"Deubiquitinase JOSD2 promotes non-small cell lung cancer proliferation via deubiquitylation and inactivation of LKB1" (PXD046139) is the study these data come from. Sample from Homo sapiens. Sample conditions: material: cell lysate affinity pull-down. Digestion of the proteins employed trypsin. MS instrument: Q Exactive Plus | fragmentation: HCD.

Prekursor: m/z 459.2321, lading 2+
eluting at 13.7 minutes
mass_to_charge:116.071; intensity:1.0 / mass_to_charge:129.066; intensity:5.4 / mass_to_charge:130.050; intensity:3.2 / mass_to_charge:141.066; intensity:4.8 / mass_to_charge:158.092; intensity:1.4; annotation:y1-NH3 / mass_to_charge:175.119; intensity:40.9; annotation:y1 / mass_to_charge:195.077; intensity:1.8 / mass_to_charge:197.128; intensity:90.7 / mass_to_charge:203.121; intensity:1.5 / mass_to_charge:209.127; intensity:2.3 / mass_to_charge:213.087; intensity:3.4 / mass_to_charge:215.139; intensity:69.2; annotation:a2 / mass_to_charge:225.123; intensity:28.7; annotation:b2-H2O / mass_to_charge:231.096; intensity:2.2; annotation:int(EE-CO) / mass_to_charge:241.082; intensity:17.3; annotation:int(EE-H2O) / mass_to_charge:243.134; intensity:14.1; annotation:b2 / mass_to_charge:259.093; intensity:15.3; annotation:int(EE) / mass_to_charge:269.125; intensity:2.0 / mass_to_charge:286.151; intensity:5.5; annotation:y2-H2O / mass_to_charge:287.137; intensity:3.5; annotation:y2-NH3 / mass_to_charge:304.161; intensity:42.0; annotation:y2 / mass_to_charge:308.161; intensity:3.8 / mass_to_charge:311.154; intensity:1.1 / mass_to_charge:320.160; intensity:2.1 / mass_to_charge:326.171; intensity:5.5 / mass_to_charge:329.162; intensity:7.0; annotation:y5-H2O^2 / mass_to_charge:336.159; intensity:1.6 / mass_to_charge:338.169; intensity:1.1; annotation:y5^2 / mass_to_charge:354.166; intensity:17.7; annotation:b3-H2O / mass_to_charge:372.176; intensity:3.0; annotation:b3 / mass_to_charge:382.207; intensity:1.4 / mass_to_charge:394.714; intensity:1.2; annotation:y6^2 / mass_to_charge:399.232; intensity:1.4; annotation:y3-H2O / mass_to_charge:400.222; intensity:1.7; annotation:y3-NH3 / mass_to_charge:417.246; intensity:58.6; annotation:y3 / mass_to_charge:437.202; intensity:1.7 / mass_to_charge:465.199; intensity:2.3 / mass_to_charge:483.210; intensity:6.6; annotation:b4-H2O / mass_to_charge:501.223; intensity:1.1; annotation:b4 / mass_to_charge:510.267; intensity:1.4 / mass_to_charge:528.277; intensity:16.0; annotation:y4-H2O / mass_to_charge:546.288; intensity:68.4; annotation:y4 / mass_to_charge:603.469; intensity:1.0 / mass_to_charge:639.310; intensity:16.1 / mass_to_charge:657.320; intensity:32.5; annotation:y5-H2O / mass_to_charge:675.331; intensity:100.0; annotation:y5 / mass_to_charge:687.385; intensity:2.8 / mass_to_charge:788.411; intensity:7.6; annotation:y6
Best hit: ELEELER, probability 50% or EIEELER, probability 50%
Measured neutral mass: 916.450 Da